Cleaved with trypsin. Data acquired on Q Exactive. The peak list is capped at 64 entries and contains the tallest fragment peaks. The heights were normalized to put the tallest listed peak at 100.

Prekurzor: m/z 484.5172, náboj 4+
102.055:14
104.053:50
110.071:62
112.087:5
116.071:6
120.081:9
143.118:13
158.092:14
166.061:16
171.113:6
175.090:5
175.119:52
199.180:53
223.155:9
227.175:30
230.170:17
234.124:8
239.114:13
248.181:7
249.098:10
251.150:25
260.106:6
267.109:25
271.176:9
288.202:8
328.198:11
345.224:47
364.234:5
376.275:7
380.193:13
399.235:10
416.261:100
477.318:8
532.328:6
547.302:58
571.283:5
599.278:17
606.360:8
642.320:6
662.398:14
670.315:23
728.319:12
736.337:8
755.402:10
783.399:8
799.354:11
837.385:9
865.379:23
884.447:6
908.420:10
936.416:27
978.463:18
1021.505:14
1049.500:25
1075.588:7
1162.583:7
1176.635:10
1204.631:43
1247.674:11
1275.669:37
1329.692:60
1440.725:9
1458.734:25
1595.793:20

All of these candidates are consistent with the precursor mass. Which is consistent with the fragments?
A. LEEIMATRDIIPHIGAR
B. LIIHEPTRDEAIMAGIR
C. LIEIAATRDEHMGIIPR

Choice B (LIIHEPTRDEAIMAGIR). Counting the matched b and y ions gives 2 for A, 14 for B and 2 for C.

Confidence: 99%
Fragment annotation: 416.261 y(4)+, 110.071 imm. H, 1329.692 y(12)+, 547.302 y(5)+, 199.180 a(2)+, 175.119 y(1)+, 104.053 imm. M, 345.224 y(3)+, 1204.631 b(10)+, 1275.669 b(11)+, 227.175 b(2)+, 267.109 internal HE, 1458.734 y(13)+, 251.150 internal IH, 670.315 internal PTRDEA, 1595.793 y(14)+, 599.278 internal PTRDE, 102.055 imm. E, 158.092 y(1)-NH3+, 380.193 internal IHE, 239.114 internal HE-CO, 143.118 internal GI-CO, 328.198 y(3)-NH3+, 1247.674 a(11)+, 1176.635 a(10)+, 399.235 y(4)-NH3+, 249.098 internal HE-H2O, 271.176 y(2)-NH3+, 1440.725 y(13)-H2O+, 223.155 internal IH-CO, 288.202 y(2)+, 606.360 b(5)+, 477.318 b(4)+, 1075.588 b(9)+, 260.106 internal MAG, 171.113 internal GI, 364.234 internal IIH, 112.087 imm. R-NH3